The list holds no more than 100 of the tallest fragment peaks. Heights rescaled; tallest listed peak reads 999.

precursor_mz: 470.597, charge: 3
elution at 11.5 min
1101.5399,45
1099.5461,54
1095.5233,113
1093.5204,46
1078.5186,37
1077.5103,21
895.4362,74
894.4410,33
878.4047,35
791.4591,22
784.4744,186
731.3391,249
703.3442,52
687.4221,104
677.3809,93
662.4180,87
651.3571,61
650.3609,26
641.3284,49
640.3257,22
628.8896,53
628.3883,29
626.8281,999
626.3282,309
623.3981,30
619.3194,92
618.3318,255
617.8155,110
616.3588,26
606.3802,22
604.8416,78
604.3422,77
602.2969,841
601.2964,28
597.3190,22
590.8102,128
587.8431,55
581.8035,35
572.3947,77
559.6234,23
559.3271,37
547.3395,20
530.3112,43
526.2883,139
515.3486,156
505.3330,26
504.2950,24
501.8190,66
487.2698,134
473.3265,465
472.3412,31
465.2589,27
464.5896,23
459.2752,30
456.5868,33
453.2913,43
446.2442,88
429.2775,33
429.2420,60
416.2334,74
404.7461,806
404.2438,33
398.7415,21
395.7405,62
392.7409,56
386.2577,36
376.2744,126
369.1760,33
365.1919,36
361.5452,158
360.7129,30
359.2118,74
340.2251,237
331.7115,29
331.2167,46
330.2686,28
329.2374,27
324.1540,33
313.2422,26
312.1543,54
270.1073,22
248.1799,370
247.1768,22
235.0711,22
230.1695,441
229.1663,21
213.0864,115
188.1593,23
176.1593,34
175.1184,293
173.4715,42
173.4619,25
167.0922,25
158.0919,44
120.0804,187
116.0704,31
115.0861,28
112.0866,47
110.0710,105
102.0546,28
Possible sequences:
- [+229.1629]-EGADEFK[+229.1629]R	high, 99%
Calculated mass: 1408.7716 Da | Matched intensity: 43% | Bond coverage: 7 of 7 | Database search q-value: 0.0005 | Taxon: Chaetomium thermophilum | Order not shown by the fragments: none
Peak assignments: y1+ 175.12, y3++ 340.23, y4++ 404.75, y7++ 526.29, b1+ 359.21, b2+ 416.23, b3+ 487.27, b4+ 602.30, b5+ 731.34, b6+ 878.40, b7++ 618.33, y1-NH3+ 158.09, y2-NH3+ 515.35, y3-NH3+ 662.42, y3-NH3++ 331.71, y4-NH3+ 791.46, y4-H2O++ 395.74, a1+ 331.22, a3+ 459.28, a5+ 703.34, prec-H2O+++ 464.59, immonium E 102.05, immonium R-NH3 112.09, immonium F 120.08, cleaved tag 230.17

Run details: This one is from Thermochaetoides thermophila. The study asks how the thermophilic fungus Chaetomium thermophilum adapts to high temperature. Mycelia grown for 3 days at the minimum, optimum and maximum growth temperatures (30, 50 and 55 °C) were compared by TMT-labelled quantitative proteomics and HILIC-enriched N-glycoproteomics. Conditions of this sample: strain: CGMCC 3.17990; material: mycelium; medium: CCM medium; time: 3 days growth; temperature: 30, 50 and 55 °C mixed in one TMT set; fraction: 8. For digestion, trypsin was used. For these measurements the instrument was Q Exactive Plus and fragmentation was done by HCD.